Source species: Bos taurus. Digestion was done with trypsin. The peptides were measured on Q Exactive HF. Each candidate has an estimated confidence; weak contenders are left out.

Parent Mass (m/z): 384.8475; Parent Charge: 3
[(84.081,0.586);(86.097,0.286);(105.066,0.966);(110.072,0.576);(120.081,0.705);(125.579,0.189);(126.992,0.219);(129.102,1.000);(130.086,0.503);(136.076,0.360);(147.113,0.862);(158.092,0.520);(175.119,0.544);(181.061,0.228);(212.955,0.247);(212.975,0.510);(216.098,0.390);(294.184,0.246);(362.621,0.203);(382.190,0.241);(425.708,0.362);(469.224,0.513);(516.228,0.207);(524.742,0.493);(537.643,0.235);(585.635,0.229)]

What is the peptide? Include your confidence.
SQSSSHSSAFK
Confidence: 99%

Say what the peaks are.
84.08 → imm(K-NH3)
110.07 → imm(H)
120.08 → imm(F)
129.10 → y(1)-H2O
130.09 → y(1)-NH3
147.11 → y(1)
216.10 → b(2)
294.18 → y(2)
382.19 → y(7)(2+)
425.71 → y(8)(2+)
469.22 → y(9)(2+)
524.74 → y(10)-NH3(2+)

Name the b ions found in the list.
b2.

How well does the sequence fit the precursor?
The error is 0.0 ppm, given a calculated m/z of 384.8475.

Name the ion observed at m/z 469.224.
What appears at m/z 469.224 is y(9)(2+), namely the last 9 residues (SSSHSSAFK), charge 2+.